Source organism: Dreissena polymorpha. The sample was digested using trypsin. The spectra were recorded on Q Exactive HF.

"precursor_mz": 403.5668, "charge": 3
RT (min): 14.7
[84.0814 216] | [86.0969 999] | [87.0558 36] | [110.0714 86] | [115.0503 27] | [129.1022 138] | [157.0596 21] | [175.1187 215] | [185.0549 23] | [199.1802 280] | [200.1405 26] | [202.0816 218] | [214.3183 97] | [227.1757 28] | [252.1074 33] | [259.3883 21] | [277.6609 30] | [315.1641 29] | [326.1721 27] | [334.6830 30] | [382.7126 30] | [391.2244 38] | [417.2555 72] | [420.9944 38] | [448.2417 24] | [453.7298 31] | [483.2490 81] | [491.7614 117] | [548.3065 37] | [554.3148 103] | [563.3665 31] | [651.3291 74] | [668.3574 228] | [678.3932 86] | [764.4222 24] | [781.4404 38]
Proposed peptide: LLSNINHNKR (confidence 99%)
Modified residues: none | Molecular formula: C51H89N19O15 | Calculated mass: 1207.6786 Da | Cleavages seen: 8 of 9 | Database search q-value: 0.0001 | From protein: Vitellogenin domain-containing protein (DPMN_085284, A0A9D3YGL5) | Species: Dreissena polymorpha | Measured neutral mass: 1207.679 Da
Matched peaks:
84.08,immonium K-NH3
86.10,immonium L/I
87.06,immonium N
110.07,immonium H
175.12,y1
199.18,a2
202.08,internal-SN
227.18,b2
252.11,internal-NH
277.66,y4^2
315.16,internal-LSN
326.17,y5-NH3^2
334.68,y5^2
382.71,y6-NH3^2
391.22,y6^2
417.26,y3
448.24,y7^2
483.25,y8-NH3^2
491.76,y8^2
548.31,y9^2
554.31,y4
651.33,y5-NH3
668.36,y5
764.42,y6-NH3
781.44,y6